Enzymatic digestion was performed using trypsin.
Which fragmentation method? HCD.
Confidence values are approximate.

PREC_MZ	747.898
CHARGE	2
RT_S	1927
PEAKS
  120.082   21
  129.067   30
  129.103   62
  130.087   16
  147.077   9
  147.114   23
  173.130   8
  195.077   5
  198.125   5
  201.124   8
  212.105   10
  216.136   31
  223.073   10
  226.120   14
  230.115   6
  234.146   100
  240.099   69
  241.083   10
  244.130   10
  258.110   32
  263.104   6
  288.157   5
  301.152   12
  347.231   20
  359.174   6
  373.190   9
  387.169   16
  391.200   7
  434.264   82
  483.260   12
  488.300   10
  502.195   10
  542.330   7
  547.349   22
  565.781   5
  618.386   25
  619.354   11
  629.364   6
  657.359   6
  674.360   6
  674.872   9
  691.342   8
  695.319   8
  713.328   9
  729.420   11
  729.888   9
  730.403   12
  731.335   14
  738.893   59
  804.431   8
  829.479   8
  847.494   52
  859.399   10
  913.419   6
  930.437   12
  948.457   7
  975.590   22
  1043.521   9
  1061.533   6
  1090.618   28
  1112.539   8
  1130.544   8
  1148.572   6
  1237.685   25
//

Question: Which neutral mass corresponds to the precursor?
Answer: 1493.781 Da, the result of (m/z minus 1.00728) times 2.

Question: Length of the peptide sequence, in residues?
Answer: 13 amino acid residues.

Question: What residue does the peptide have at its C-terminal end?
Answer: K (lysine).

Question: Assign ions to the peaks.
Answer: imm F 120.082, y(1)-H2O 129.103, y(1)-NH3 130.087, y(1) 147.114, int(IS-CO) 173.130, int(IS) 201.124, y(2)-H2O 216.136, a(2) 230.115, y(2) 234.146, b(2)-H2O 240.099, b(2)-NH3 241.083, int(DK) 244.130, b(2) 258.110, int(FD) 263.104, int(SIS) 288.157, int(TQA) 301.152, y(3) 347.231, b(3)-H2O 387.169, int(FDK) 391.200, y(4) 434.264, y(9)++ 488.300, b(4)-H2O 502.195, y(5) 547.349, b(10)-H2O++ 565.781, y(6) 618.386, y(7)-NH3 729.420, b(6)-H2O 731.335, prec-H2O++ 738.893, y(8)-H2O 829.479, y(8) 847.494, b(7)-H2O 859.399, b(8)-H2O 930.437, b(8) 948.457, y(9) 975.590, b(9)-H2O 1043.521, b(9) 1061.533, y(10) 1090.618, b(10) 1148.572, y(11) 1237.685

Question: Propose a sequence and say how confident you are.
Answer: EQFDKTQAISISK (confidence 99%)

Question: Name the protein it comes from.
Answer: Huntingtin-interacting protein 1-related protein (HIP1R, O75146), residues 25 to 37.

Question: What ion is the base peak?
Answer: The ion y(2) accounts for m/z 234.146: the last 2 residues (SK), charge 1+.

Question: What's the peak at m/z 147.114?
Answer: m/z 147.114 = y(1); the last residue (K), charge 1+.